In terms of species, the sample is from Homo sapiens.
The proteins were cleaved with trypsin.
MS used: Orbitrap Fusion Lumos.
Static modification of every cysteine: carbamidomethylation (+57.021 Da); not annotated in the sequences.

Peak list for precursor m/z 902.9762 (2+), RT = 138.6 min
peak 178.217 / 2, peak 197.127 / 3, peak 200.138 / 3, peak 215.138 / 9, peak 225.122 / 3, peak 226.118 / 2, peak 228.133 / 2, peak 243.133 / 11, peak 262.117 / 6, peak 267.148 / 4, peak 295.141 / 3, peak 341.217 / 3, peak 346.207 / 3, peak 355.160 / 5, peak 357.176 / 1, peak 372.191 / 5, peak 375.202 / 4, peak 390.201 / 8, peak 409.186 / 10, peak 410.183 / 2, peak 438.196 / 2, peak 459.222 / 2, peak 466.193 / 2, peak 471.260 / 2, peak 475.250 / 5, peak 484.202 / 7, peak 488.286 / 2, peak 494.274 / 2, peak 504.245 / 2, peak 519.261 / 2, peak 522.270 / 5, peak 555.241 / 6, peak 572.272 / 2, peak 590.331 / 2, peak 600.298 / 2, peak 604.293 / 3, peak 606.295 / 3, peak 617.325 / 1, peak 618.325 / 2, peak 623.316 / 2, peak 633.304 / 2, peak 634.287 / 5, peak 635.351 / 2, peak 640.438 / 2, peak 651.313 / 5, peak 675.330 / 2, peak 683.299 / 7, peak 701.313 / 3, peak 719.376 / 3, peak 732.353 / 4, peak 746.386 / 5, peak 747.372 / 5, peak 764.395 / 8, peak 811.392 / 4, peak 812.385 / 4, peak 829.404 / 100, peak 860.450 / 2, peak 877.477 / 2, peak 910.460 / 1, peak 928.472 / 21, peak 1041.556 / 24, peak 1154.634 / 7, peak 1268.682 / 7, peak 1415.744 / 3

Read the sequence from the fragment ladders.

A neutral mass of 1803.938 Da follows from the precursor at m/z 902.9762 with charge 2+.

Start at 19.018 (water plus a proton) and follow the y series from the C-terminus:
y? 346.207: +327.189 = an unresolved gap
y? 475.250: +129.043 = E
y? 604.293: +129.043 = E
y? 675.330: +71.037 = A
y? 732.353: +57.023 = G
y? 829.404: +97.051 = P
y? 928.472: +99.068 = V
y? 1041.556: +113.084 = L/I
y? 1154.634: +113.078 = L/I
y? 1268.682: +114.048 = N
y? 1415.744: +147.062 = F
The gap from the last y ion to the whole peptide (MH+) is 389.20, which corresponds to an unresolved gap

The b ions, taken from the N-terminus, build up from a proton (1.007):
b2 243.133: +242.126 = possibly E + L/I, or K + N (order not shown)
b3 390.201: +147.068 = F
b5 651.313: +261.112 = possibly F + N (order not shown)
b6 764.395: +113.082 = L/I
b7 877.477: +113.082 = L/I

Combined: <gap 242.126>FFNLLVPGAEE<gap 327.189>. These steps give only the mass of each gap. Leu and Ile weigh the same, so both are written L.

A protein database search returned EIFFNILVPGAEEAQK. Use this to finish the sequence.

EI accounts for the 242.126 gap (calc. 242.127).
AQK accounts for the 327.189 gap (calc. 327.191).
The whole peptide comes to 1803.941 Da, against 1803.938 measured.

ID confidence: high, 99%
Marked peaks:
829.40,y8+
1041.56,y10+
928.47,y9+
243.13,b2+
409.19,int FFN
215.14,a2+
764.40,b6+
390.20,b3+
1268.68,y12+
1154.63,y11+
484.20,int PGAEE
555.24,int PGAEEA
262.12,int FN
522.27,int IFFN
746.39,b6-H2O+
651.31,b5+
355.16,int PGAE
634.29,b5-NH3+
372.19,b3-H2O+
747.37,b6-NH3+
475.25,y4+
811.39,y8-H2O+
732.35,y7+
375.20,int FNI
267.15,int FF-CO
346.21,y3+
1415.74,y13+
295.14,int FF
341.22,int NIL
197.13,int VP
200.14,int NI-CO
604.29,y5+
225.12,b2-H2O+
488.29,int FNIL
633.30,b5-H2O+
860.45,b7-NH3+
228.13,int NI
877.48,b7+
519.26,b4-H2O+
675.33,y6+
623.32,a5+
226.12,int PGA
910.46,y9-H2O+